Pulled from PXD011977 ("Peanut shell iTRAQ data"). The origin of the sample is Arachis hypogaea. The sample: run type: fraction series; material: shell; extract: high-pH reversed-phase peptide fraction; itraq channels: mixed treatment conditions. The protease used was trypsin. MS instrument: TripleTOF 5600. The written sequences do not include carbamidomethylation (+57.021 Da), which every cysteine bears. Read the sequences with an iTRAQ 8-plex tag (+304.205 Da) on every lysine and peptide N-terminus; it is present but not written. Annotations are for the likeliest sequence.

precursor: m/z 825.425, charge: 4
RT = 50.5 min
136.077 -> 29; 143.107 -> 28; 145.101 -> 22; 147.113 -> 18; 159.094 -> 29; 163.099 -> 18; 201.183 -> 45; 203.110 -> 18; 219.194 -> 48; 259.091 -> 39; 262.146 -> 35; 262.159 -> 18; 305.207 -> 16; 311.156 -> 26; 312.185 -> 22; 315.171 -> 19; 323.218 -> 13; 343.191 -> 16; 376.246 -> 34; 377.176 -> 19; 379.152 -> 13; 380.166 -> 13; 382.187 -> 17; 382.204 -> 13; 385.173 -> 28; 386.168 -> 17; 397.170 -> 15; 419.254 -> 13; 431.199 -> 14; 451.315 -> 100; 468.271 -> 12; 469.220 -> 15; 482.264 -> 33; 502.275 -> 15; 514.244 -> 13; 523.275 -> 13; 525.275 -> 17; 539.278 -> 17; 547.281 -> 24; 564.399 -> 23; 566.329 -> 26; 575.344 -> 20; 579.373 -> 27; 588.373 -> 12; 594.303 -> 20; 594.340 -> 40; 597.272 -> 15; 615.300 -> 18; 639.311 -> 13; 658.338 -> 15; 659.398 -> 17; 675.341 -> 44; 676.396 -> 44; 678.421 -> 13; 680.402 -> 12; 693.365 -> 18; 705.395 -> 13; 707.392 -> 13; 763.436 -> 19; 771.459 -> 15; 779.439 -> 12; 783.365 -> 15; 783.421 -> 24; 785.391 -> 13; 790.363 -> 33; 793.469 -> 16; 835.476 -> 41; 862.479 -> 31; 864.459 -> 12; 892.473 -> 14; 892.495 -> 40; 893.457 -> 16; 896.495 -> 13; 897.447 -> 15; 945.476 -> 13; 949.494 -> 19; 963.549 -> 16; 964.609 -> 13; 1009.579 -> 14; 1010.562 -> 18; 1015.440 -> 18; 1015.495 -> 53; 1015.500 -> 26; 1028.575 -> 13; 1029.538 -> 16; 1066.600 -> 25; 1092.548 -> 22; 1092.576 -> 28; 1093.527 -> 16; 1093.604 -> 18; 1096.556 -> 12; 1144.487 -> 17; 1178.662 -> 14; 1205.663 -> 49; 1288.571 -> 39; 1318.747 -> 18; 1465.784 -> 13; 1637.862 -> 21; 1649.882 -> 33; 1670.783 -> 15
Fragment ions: {"262.146": "y2 +SR", "377.176": "y3 +D", "547.281": "y5 +GL", "675.341": "y6 +Q", "790.363": "y7 +D", "1015.495": "y9 +PQ", "1288.571": "y12 +GSE", "1670.783": "y16", "376.246": "b1 +A", "523.275": "b2 +M(ox)", "835.476": "b5 +ALQ", "892.495": "b6 +G", "1092.576": "b8 +AE", "1205.663": "b9 +I", "1318.747": "b10 +L", "1465.784": "b11 +F", "771.459": "b5-CH4SO", "566.329": "a3", "386.168": "int. QGAE", "639.311": "int. PQDQGL", "136.077": "immonium Y"}
Best candidate: AM(ox)ALQGAEILFYPTAIGSEPQDQGLDSR (almost certain)
Chemical formula: C137[13C]7H228N37[15N]O48S | Calculated monoisotopic mass: 3297.6494 Da | Bond coverage: 16 of 27 | Measured neutral mass: 3297.671 Da | Residues the ladder does not order: A3-Q5, A7-E8, P13-I16, G17-E19, P20-Q21, G24-L25, S27-R28